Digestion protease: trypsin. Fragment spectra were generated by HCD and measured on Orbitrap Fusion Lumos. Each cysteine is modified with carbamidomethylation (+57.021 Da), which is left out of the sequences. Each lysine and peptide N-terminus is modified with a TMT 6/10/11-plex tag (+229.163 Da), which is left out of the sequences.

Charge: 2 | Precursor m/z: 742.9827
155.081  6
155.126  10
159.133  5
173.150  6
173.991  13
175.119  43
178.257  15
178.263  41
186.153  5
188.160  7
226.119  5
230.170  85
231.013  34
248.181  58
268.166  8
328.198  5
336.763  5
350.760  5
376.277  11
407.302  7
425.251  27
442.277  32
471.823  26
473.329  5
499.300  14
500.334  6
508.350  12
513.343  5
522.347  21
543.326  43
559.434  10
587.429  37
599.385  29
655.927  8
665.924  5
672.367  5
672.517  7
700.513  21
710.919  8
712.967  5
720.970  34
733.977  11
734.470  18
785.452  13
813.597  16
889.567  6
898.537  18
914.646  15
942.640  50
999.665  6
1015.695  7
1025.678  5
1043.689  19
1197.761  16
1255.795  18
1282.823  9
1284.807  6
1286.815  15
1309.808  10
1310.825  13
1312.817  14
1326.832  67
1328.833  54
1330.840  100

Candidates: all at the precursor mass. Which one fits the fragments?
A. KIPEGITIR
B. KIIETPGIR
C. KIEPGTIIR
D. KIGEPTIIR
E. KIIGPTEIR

The answer is KIIETPGIR, option B.

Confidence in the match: almost certain
Peak annotations:
mz,ion
175.119,y1
442.277,y4
543.326,y5
672.367,y6
785.452,y7
898.537,y8
587.429,b1
700.513,b2
813.597,b3
942.640,b4
471.823,b4++
1043.689,b5
522.347,b5++
1197.761,b7
599.385,b7++
655.927,b8++
328.198,y3-NH3
425.251,y4-NH3
1025.678,b5-H2O
513.343,b5-H2O++
559.434,a1
672.517,a2
914.646,a4
1015.695,a5
733.977,prec-H2O++
734.470,prec-NH3++
155.081,int(PG)
268.166,int(PGI)
230.170,intact tag